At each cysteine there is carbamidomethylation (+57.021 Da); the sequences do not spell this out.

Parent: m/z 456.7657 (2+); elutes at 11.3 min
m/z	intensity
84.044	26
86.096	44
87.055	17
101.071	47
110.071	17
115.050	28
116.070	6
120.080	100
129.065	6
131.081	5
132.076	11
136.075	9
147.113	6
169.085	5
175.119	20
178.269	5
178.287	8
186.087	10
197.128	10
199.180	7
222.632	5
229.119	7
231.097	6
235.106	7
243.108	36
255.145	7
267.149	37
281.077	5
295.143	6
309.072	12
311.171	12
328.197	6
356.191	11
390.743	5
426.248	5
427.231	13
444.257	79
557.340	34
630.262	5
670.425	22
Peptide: GGQIIPTAR
Probability correct: 0.99
Formula: C39H69N13O12
Precursor error: -2.2 ppm
Backbone bonds with an ion: 5 of 8
Peak identities:
84.044	26	Q-NH3 immonium
86.096	44	L/I immonium
87.055	17	a2
101.071	47	Q immonium
110.071	17	?
115.050	28	b2
116.070	6	?
120.080	100	?
129.065	6	?
131.081	5	?
132.076	11	?
136.075	9	?
147.113	6	?
169.085	5	?
175.119	20	y1
178.269	5	?
178.287	8	?
186.087	10	int. GQ
197.128	10	?
199.180	7	?
222.632	5	y4^2+
229.119	7	?
231.097	6	?
235.106	7	?
243.108	36	b3
255.145	7	?
267.149	37	?
281.077	5	?
295.143	6	?
309.072	12	?
311.171	12	?
328.197	6	a4
356.191	11	b4
390.743	5	y7-H2O^2+
426.248	5	y4-H2O
427.231	13	y4-NH3
444.257	79	y4
557.340	34	y5
630.262	5	?
670.425	22	y6

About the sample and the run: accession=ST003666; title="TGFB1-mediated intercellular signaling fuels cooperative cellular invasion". organism=Homo sapiens. Sample details: material: conditioned medium; strain: follower subpopulation. Digestion of the proteins employed trypsin. Instrument: Thermo Orbitrap Fusion Lumos Tribrid (fragmentation by HCD).